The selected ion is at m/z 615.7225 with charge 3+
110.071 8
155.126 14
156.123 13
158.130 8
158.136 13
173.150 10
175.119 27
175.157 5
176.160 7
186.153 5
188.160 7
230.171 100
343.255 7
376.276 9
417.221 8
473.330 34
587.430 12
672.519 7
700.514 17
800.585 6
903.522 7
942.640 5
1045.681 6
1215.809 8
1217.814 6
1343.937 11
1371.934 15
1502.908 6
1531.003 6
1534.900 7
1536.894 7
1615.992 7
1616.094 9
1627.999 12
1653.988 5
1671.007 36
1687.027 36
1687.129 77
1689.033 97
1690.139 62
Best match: (+229.16)-IK(+229.16)LEK(+229.16)ENQR, strong, 90%
Mods: a TMT 6/10/11-plex tag on the N-terminus, a TMT 6/10/11-plex tag on K2 and a TMT 6/10/11-plex tag on K5
Calculated mass: 1844.1452 Da
Intensity explained: 25%
Cleavages seen: 5 of 8
Taxon: Homo sapiens
Precursor neutral mass: 1844.146 Da
Order taken from the database: L3-E4, K5-E6, N7-Q8
Labelled peaks: {"175.119": "y1", "230.171": "whole tag", "343.255": "b1", "417.221": "y3", "672.519": "a2", "700.514": "b2", "903.522": "y5", "942.640": "b4", "1502.908": "y8"}

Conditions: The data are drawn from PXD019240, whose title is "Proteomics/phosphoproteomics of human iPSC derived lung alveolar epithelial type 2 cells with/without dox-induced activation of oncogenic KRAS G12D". Origin (species): Homo sapiens. Sample conditions: strain: iPSC line with NKX2-1 GFP and SFTPC tdTomato reporters; material: iPSC-derived alveolar epithelial type 2 cells; genotype: doxycycline-inducible KRAS G12D in AAVS1; extract: whole proteome; tmt mix: doxycycline vs vehicle. Protease for the digest: trypsin. What were the spectra measured on? Q Exactive HF-X. Fragment peaks have been charge-reduced to 1+ wherever their charge could be determined.